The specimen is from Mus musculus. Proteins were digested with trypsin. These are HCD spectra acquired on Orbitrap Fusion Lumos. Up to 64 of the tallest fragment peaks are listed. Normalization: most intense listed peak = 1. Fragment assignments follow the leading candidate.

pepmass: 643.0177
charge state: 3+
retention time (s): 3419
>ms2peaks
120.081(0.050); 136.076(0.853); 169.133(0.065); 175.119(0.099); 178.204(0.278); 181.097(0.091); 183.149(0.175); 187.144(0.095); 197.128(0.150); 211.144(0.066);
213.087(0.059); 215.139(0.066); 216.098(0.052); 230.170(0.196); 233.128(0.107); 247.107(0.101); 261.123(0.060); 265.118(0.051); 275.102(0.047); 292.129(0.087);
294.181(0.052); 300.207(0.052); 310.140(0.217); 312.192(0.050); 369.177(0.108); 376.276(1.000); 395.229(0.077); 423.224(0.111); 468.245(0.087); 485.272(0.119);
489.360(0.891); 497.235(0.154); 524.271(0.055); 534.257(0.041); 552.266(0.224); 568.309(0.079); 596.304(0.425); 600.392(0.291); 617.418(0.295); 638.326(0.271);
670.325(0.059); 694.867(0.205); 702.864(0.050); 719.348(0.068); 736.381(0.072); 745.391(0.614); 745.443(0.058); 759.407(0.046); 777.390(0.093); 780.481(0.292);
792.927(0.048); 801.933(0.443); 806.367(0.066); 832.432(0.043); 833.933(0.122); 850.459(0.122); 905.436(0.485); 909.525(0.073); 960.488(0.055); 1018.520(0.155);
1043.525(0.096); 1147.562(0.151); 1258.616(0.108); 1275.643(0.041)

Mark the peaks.
  376.276 y1+
  489.360 y2+
  617.418 y3+
  780.481 y4+
  909.525 y5+
  197.128 b2+
  468.245 b5+
  596.304 b6+
  905.436 b9+
  1018.520 b10+
  1147.562 b11+
  600.392 y3-NH3+
  169.133 a2+
  568.309 a6+
  213.087 internal-PD
  292.129 internal-YQ
  310.140 internal-PPD
  369.177 internal-PVGD
  423.224 internal-PPDI
  497.235 internal-PVGDQ
  534.257 internal-IEYQ
  552.266 internal-PPDIE
  136.076 imm. Y
  230.170 intact tag

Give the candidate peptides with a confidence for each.
VPVGDQPPDIEYQIK(tmt) (prob. 0.99)

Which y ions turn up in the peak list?
y1, y2, y3, y4 and y5.

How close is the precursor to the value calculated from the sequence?
With a calculated m/z of 643.0173, the error comes to +0.6 ppm.

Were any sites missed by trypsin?
No missed sites.